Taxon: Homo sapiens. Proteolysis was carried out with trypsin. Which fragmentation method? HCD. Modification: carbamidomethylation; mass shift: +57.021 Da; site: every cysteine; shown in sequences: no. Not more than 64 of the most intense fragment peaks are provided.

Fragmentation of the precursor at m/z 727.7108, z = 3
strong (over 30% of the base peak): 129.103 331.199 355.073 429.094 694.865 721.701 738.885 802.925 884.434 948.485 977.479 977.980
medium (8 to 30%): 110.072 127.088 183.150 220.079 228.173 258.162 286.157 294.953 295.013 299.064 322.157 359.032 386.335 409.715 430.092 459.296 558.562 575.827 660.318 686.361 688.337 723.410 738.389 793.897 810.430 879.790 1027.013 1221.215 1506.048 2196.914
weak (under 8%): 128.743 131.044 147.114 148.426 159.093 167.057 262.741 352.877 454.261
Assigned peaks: 147.11 = y1, 331.20 = y3, 459.30 = y4, 723.41 = y6, 810.43 = y7, 694.87 = y13^2+, 738.39 = y14^2+, 884.43 = y16^2+, 1027.01 = y18^2+, 228.17 = b2, 977.48 = b8, 129.10 = y1-H2O, 686.36 = y13-NH3^2+, 793.90 = y15-H2O^2+, 721.70 = prec-H2O^3+, 110.07 = imm H, 159.09 = imm W
Top hit: KVWYESPSLGSHSTYKPSK
Confidence: confident, 99%
Precursor mass error: +9.3 ppm | Matched intensity: 43% | Backbone bonds with an ion: 11 of 18 | Protein: Putative ribosome-binding factor A, mitochondrial (RBFA, Q8N0V3) | Protein positions: 55-73 | Protein's organism: Homo sapiens | Precursor neutral mass: 2180.111 Da | Order not shown by the fragments: Y4-E5, P7-S8, L9-H12, T14-Y15, P17-S18